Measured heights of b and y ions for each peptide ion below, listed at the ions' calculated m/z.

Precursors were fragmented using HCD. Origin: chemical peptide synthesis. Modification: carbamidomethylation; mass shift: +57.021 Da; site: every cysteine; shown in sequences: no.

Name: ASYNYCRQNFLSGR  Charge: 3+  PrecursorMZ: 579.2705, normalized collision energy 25
* 159.076;12 "b(2)+"
* 175.119;1 "y(1)+"
* 232.140;1 "y(2)+"
* 290.166;1 "y(5)++"
* 319.172;15 "y(3)+"
* 322.140;2 "b(3)+"
* 347.188;1 "y(6)++"
* 432.257;25 "y(4)+"
* 436.183;4 "b(4)+"
* 458.193;1 "b(7)++"
* 489.267;12 "y(8)++"
* 522.222;1 "b(8)++"
* 569.283;46 "y(9)++"
* 579.325;83 "y(5)+"
* 599.246;3 "b(5)+"
* 650.814;66 "y(10)++"
* 652.777;4 "b(10)++"
* 693.368;6 "y(6)+"
* 707.836;100 "y(11)++"
* 781.346;9 "b(13)++"
* 789.368;71 "y(12)++"
* 821.426;2 "y(7)+"
* 832.884;26 "y(13)++"
* 915.378;1 "b(7)+"
* 1043.436;1 "b(8)+"
* 1157.479;1 "b(9)+"

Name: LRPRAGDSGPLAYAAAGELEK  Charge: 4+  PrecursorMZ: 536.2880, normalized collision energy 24
* 147.113;2 "y(1)+"
* 175.120;1 "b(4)+++"
* 270.192;1 "b(2)+"
* 276.155;1 "y(2)+"
* 323.674;1 "y(6)++"
* 336.518;1 "b(10)+++"
* 359.193;2 "y(7)++"
* 374.212;1 "b(11)+++"
* 383.720;2 "b(7)++"
* 389.239;1 "y(3)+"
* 394.711;2 "y(8)++"
* 397.891;6 "b(12)+++"
* 452.246;6 "b(13)+++"
* 455.746;9 "b(9)++"
* 475.925;9 "b(14)+++"
* 499.604;2 "b(15)+++"
* 504.273;1 "b(10)++"
* 518.282;2 "y(4)+"
* 523.283;1 "b(16)+++"
* 560.815;21 "b(11)++"
* 568.303;1 "y(11)++"
* 575.304;22 "y(5)+"
* 596.333;100 "b(12)++"
* 646.341;25 "y(6)+"
* 677.865;47 "b(13)++"
* 713.383;22 "b(14)++"
* 717.378;31 "y(7)+"
* 748.902;8 "b(15)++"
* 766.432;1 "b(7)+"
* 784.421;1 "b(16)++"
* 788.415;17 "y(8)+"
* 812.931;1 "b(17)++"
* 877.453;1 "b(18)++"
* 951.478;4 "y(9)+"
* 1022.515;1 "y(10)+"

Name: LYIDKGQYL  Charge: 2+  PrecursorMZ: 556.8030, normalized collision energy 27
* 132.102;10 "y(1)+"
* 277.155;53 "b(2)+"
* 295.165;16 "y(2)+"
* 390.239;2 "b(3)+"
* 409.724;1 "b(7)++"
* 418.729;2 "y(7)++"
* 423.224;1 "y(3)+"
* 480.245;1 "y(4)+"
* 491.256;1 "b(8)++"
* 500.261;2 "y(8)++"
* 505.266;2 "b(4)+"
* 608.340;9 "y(5)+"
* 633.361;1 "b(5)+"
* 690.382;2 "b(6)+"
* 723.367;34 "y(6)+"
* 818.441;20 "b(7)+"
* 836.451;100 "y(7)+"
* 981.504;8 "b(8)+"
* 999.515;22 "y(8)+"

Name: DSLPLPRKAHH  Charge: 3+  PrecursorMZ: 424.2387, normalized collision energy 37
* 156.077;100 "y(1)+"
* 203.066;14 "b(2)+"
* 293.136;3 "y(2)+"
* 373.214;15 "y(6)++"
* 429.756;6 "y(7)++"
* 478.283;25 "y(8)++"
* 492.268;2 "y(4)+"
* 534.825;2 "y(9)++"
* 648.369;1 "y(5)+"
* 745.422;30 "y(6)+"
* 858.506;4 "y(7)+"
* 955.558;2 "y(8)+"

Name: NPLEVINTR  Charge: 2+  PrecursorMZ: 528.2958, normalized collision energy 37
* 175.119;8 "y(1)+"
* 212.103;10 "b(2)+"
* 276.167;5 "y(2)+"
* 325.187;10 "b(3)+"
* 390.210;15 "y(3)+"
* 454.230;4 "b(4)+"
* 471.274;2 "y(8)++"
* 503.294;45 "y(4)+"
* 553.298;1 "b(5)+"
* 602.362;50 "y(5)+"
* 731.405;100 "y(6)+"
* 844.489;38 "y(7)+"
* 941.541;3 "y(8)+"

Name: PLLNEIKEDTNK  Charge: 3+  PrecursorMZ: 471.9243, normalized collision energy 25
* 147.113;7 "y(1)+"
* 211.144;21 "b(2)+"
* 261.156;2 "y(2)+"
* 324.228;5 "b(3)+"
* 362.203;10 "y(3)+"
* 367.688;9 "y(6)++"
* 424.230;28 "y(7)++"
* 438.271;4 "b(4)+"
* 469.271;2 "b(8)++"
* 477.230;5 "y(4)+"
* 488.751;2 "y(8)++"
* 526.785;12 "b(9)++"
* 545.772;15 "y(9)++"
* 567.314;25 "b(5)+"
* 577.309;1 "b(10)++"
* 602.314;100 "y(10)++"
* 606.273;21 "y(5)+"
* 634.330;2 "b(11)++"
* 658.856;73 "y(11)++"
* 680.398;6 "b(6)+"
* 734.368;16 "y(6)+"
* 808.493;1 "b(7)+"
* 847.452;4 "y(7)+"
* 976.495;2 "y(8)+"
* 1090.537;2 "y(9)+"

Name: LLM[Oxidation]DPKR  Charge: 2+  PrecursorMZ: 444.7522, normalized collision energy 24
* 175.119;20 "y(1)+"
* 227.175;38 "b(2)+"
* 331.668;50 "y(5)++"
* 388.210;56 "y(6)++"
* 400.267;52 "y(3)+"
* 489.238;17 "b(4)+"
* 515.294;30 "y(4)+"
* 662.329;100 "y(5)+"
* 775.413;17 "y(6)+"

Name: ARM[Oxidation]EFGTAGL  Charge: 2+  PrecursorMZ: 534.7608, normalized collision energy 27
* 132.102;51 "y(1)+"
* 189.123;100 "y(2)+"
* 260.160;22 "y(3)+"
* 405.184;9 "b(7)++"
* 440.703;10 "b(8)++"
* 504.223;10 "b(4)+"
* 651.292;17 "b(5)+"
* 708.313;16 "b(6)+"
* 809.361;54 "b(7)+"
* 880.398;97 "b(8)+"
* 937.420;64 "b(9)+"

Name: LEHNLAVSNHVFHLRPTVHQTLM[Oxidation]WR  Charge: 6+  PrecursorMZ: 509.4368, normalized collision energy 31
* 175.119;18 "y(1)+"
* 190.600;3 "b(3)++"
* 243.134;6 "b(2)+"
* 247.622;17 "b(4)++"
* 304.164;17 "b(5)++"
* 311.163;8 "y(4)++"
* 339.682;9 "b(6)++"
* 361.198;29 "y(2)+"
* 380.193;37 "b(3)+"
* 425.716;12 "y(6)++"
* 494.236;100 "b(4)+"
* 494.245;100 "y(7)++"
* 508.234;42 "y(3)+"
* 518.617;8 "y(12)+++"
* 543.779;9 "y(8)++"
* 564.303;17 "y(13)+++"
* 607.320;53 "b(5)+"
* 607.817;18 "b(11)++"
* 613.326;49 "y(14)+++"
* 621.318;37 "y(4)+"
* 642.830;9 "y(10)++"
* 646.349;46 "y(15)+++"
* 656.018;6 "b(17)+++"
* 678.357;33 "b(6)+"
* 689.041;11 "b(18)+++"
* 692.035;29 "y(16)+++"
* 720.880;6 "y(11)++"
* 722.365;53 "y(5)+"
* 759.060;27 "y(18)+++"
* 777.414;14 "b(20)+++"
* 777.422;14 "y(12)++"
* 777.425;14 "b(7)+"
* 815.762;5 "y(20)+++"
* 850.424;20 "y(6)+"
* 919.486;14 "y(14)++"

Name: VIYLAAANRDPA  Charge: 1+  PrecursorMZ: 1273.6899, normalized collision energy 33
* 187.108;7 "y(2)+"
* 213.160;13 "b(2)+"
* 302.135;3 "y(3)+"
* 376.223;25 "b(3)+"
* 458.236;4 "y(4)+"
* 489.307;9 "b(4)+"
* 560.344;14 "b(5)+"
* 631.381;12 "b(6)+"
* 643.316;6 "y(6)+"
* 702.419;6 "b(7)+"
* 714.353;4 "y(7)+"
* 785.390;4 "y(8)+"
* 972.562;14 "b(9)+"
* 1087.589;100 "b(10)+"

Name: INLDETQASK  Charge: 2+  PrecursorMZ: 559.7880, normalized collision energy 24
* 147.113;9 "y(1)+"
* 228.134;100 "b(2)+"
* 234.145;10 "y(2)+"
* 305.182;8 "y(3)+"
* 341.218;15 "b(3)+"
* 503.246;12 "y(9)++"
* 534.288;16 "y(5)+"
* 663.331;37 "y(6)+"
* 778.358;63 "y(7)+"
* 891.442;91 "y(8)+"
* 1005.485;42 "y(9)+"

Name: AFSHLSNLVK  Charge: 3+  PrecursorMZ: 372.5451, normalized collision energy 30
* 147.113;100 "y(1)+"
* 219.113;11 "b(2)+"
* 246.181;43 "y(2)+"
* 359.265;13 "y(3)+"
* 405.745;87 "y(7)++"
* 443.204;4 "b(4)+"
* 449.261;68 "y(8)++"
* 473.308;5 "y(4)+"
* 485.261;15 "b(9)++"
* 522.795;15 "y(9)++"
* 556.288;4 "b(5)+"
* 560.340;67 "y(5)+"
* 673.424;99 "y(6)+"
* 810.483;16 "y(7)+"
* 897.515;5 "y(8)+"